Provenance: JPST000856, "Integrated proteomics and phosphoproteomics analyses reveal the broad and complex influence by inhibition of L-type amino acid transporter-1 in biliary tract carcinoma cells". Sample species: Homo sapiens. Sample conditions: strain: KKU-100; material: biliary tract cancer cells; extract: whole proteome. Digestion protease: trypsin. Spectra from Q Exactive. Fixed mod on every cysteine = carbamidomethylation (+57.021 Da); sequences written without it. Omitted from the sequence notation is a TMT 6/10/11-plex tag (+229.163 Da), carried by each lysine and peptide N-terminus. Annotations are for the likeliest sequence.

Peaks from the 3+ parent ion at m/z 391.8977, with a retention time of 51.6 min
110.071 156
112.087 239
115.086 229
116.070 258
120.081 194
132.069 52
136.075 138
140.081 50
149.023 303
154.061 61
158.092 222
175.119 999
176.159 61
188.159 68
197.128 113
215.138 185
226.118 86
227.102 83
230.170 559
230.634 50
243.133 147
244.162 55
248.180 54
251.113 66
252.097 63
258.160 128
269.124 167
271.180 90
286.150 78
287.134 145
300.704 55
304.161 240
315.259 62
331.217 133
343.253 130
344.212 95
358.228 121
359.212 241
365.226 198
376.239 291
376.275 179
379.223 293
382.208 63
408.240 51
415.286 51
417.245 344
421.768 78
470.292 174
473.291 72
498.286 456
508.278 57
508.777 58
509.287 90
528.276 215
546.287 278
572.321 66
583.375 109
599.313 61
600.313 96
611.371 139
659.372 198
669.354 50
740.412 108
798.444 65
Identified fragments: 112.087: imm(R-NH3), 158.092: y1-NH3, 175.119: y1, 215.138: internal LE-CO, 230.170: tag ion, 243.133: internal LE, 258.160: b2^2, 286.150: y2-H2O, 287.134: y2-NH3, 304.161: y2, 331.217: a1, 359.212: b1, 379.223: b4^2, 408.240: y6^2, 417.245: y3, 498.286: b2-NH3, 528.276: y4-H2O, 546.287: y4, 611.371: b3-NH3, 659.372: y5, 740.412: b4-NH3, 798.444: y6-NH3
Best hit: ERLEIER (leaning); else ERLELER (doubtful)
These differ only by I and L, which have the same mass.
Neutral mass: 1172.671 Da